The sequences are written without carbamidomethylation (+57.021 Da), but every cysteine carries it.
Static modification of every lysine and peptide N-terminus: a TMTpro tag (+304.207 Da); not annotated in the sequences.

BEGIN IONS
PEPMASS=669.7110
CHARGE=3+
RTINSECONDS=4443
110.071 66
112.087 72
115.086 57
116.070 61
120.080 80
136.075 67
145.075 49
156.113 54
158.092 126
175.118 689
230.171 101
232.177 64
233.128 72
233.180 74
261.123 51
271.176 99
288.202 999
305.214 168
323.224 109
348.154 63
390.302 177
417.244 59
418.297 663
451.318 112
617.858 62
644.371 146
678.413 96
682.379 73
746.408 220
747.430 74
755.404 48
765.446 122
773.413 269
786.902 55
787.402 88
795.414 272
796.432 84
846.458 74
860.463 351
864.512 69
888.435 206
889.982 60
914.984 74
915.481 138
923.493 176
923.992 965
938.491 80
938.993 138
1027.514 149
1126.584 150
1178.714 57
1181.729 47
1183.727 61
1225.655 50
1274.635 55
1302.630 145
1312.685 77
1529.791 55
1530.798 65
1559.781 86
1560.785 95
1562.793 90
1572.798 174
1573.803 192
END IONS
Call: LPYSVVRN[Deamidated]EQVEIR - 0.99
Theoretical neutral mass: 2006.1121 Da; Backbone bonds with an ion: 11 of 13; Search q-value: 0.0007; Observed mass: 2006.111 Da
Explained peaks: y1 at 175.118; y2 at 288.202; y3 at 417.244; y5 at 644.371; y6 at 773.413; y7 at 888.435; y13²⁺ at 795.414; b1 at 418.297; b3 at 678.413; b4 at 765.446; b5 at 864.512; b8²⁺ at 617.858; b9²⁺ at 682.379; b10²⁺ at 746.408; b12²⁺ at 860.463; y1-NH3 at 158.092; y2-NH3 at 271.176; y6-H2O at 755.404; y8-NH3 at 1027.514; y9-NH3 at 1126.584; y10-NH3 at 1225.655; y11-NH3 at 1312.685; y13-NH3 at 1572.798; y13-NH3²⁺ at 786.902; b4-H2O at 747.430; a1 at 390.302; internal-PY-CO at 233.128; internal-PY at 261.123; internal-PYS at 348.154; imm(R-NH3) at 112.087; imm(Y) at 136.075; tag ion at 305.214; y13-NH3²⁺ iso1 at 787.402; y13-NH3 iso1 at 1573.803

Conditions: Material from Homo sapiens was analysed. The peptides come from proteins digested with trypsin. The peptide ions were fragmented by HCD; the mass spectrometer was Orbitrap Exploris 480.